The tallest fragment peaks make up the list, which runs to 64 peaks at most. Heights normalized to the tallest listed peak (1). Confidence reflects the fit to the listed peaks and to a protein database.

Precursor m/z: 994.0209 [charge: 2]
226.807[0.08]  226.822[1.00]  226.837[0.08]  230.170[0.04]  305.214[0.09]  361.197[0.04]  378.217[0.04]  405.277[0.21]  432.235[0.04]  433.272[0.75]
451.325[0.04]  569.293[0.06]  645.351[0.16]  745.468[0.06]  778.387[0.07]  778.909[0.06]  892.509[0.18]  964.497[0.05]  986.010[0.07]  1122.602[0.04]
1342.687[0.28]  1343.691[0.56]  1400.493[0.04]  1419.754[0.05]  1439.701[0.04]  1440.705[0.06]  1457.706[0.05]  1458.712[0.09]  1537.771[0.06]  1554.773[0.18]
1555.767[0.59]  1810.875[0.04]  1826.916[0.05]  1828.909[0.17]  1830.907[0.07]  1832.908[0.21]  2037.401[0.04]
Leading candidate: [+304.2071]-QPN[+0.9840]GYTEPLLHAWR
Posterior probability: 0.99
Chemical formula: C85[13C]7H136N22[15N]2O25
Mass error: -0.6 ppm
Intensity explained: 38%
Bonds covered: 8 of 13
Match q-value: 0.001
Neutral mass: 1986.027 Da
Order not shown by the fragments: G4-Y5, T6-E7, P8-L10, W13-R14
Explained peaks: 305.214: whole tag, 361.197: y_2, 405.277: a_1, 432.235: y_3, 433.272: b_1, 569.293: y_4, 645.351: b_3, 892.509: y_7, 1122.602: y_9, 1342.687: y_11, 1439.701: y_12-H2O, 1440.705: y_12-H2O 13C, 1457.706: y_12, 1554.773: y_13

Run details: Cleavage enzyme: trypsin. For these measurements the instrument was Orbitrap Fusion Lumos.